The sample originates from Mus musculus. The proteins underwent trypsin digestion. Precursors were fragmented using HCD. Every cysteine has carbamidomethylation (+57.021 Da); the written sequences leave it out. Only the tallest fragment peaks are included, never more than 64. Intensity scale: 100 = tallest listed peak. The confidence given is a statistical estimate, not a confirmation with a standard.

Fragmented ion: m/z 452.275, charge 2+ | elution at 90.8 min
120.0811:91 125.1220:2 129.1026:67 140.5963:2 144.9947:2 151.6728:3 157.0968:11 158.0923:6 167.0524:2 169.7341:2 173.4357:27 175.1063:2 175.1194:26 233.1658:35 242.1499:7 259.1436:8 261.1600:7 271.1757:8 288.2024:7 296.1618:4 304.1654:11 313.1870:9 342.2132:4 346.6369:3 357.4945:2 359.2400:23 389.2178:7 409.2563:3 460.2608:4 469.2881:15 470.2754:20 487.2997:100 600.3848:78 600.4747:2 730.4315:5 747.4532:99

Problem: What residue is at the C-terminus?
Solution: The residue is arginine (R).

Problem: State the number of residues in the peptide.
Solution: Number of residues: 8.

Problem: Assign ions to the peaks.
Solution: 175.1194 -> y1+, 288.2024 -> y2+, 359.2400 -> y3+, 487.2997 -> y4+, 600.3848 -> y5+, 747.4532 -> y6+, 157.0968 -> b2+, 304.1654 -> b3+, 158.0923 -> y1-NH3+, 271.1757 -> y2-NH3+, 342.2132 -> y3-NH3+, 469.2881 -> y4-H2O+, 470.2754 -> y4-NH3+, 730.4315 -> y6-NH3+, 129.1026 -> a2+, 233.1658 -> internal FL-CO, 242.1499 -> internal LQ, 261.1600 -> internal FL, 313.1870 -> internal LQA, 389.2178 -> internal FLQ, 120.0811 -> imm. F

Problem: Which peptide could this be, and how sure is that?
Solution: GVFLQALR (firm)

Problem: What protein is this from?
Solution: Coiled-coil domain-containing protein 13 (Ccdc13, D3YV10), residues 695 to 702.

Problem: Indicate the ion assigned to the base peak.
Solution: Ion y4+ is the peak at m/z 487.2997: the last 4 residues (QALR), charge 1+.

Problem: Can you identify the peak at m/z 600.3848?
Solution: The signal at m/z 600.3848 is annotated y5+: the last 5 residues (LQALR), charge 1+.

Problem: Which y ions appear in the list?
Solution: y1, y2, y3, y4, y5 and y6.